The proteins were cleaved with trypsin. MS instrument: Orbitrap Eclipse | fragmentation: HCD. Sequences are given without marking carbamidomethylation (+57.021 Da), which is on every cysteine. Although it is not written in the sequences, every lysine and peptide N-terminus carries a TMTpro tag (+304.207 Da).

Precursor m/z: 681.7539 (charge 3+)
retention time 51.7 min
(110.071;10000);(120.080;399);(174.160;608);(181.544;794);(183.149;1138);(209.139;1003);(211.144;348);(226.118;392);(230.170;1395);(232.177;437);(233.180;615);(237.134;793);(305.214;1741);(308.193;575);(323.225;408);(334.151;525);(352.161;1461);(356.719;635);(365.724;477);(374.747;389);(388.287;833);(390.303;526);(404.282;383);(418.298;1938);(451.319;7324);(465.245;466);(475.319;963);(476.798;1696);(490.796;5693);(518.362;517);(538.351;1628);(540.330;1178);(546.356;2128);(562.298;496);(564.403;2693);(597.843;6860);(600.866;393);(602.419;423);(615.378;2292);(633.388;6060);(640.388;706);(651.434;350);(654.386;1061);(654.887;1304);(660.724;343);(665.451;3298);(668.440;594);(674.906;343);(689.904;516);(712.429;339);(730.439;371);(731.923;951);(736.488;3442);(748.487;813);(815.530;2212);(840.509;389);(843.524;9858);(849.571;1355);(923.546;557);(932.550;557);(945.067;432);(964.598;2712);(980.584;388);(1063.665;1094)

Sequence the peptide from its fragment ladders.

The precursor at m/z 681.7539 with charge 3+ has a neutral mass of 2042.240 Da.

In the y series, reading runs from the C-terminus and begins at water plus a proton (19.018):
y1 451.319: +432.301 = K(+304.21)
y2 564.403: +113.084 = L/I
y3 665.451: +101.048 = T
y4 736.488: +71.037 = A
y5 849.571: +113.083 = L/I
y6 964.598: +115.027 = D
y7 1063.665: +99.067 = V
Delta mass, final y ion to intact peptide (MH+): 979.58 = an unread stretch

Starting from a proton (1.007), the b series reads from the N-terminus:
b1 418.298: +417.291 = L/I with the terminal +304.21
b2 475.319: +57.021 = G
b3 546.356: +71.037 = A
b4 633.388: +87.032 = S
b5 730.439: +97.051 = P
b6 843.524: +113.085 = L/I
b7 980.584: +137.060 = H

The assignment is LGASPLHVDLATLK, and calculation gives its mass as 2042.239 Da. The steps do not tell L from I, so the letters chosen there are not shown by the ladders.

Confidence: almost certain, 99%
Labelled peaks: 110.071 (imm. H) | 843.524 (b6) | 451.319 (y1) | 597.843 (b9++) | 633.388 (b4) | 490.796 (b7++) | 736.488 (y4) | 665.451 (y3) | 964.598 (y6) | 564.403 (y2) | 615.378 (b4-H2O) | 815.530 (a6) | 546.356 (b3) | 418.298 (b1) | 305.214 (tag ion) | 352.161 (int(HVD)) | 849.571 (y5) | 654.887 (b10++ 13C) | 540.330 (b8++) | 183.149 (int(PL-CO)) | 1063.665 (y7) | 654.386 (b10++) | 209.139 (int(HV-CO)) | 475.319 (b2) | 237.134 (int(HV)) | 390.303 (a1) | 518.362 (a3) | 689.904 (b11++) | 562.298 (int(PLHVD)) | 465.245 (int(LHVD)) | 600.866 (y8++) | 980.584 (b7) | 730.439 (b5) | 211.144 (int(PL)) | 712.429 (b5-H2O)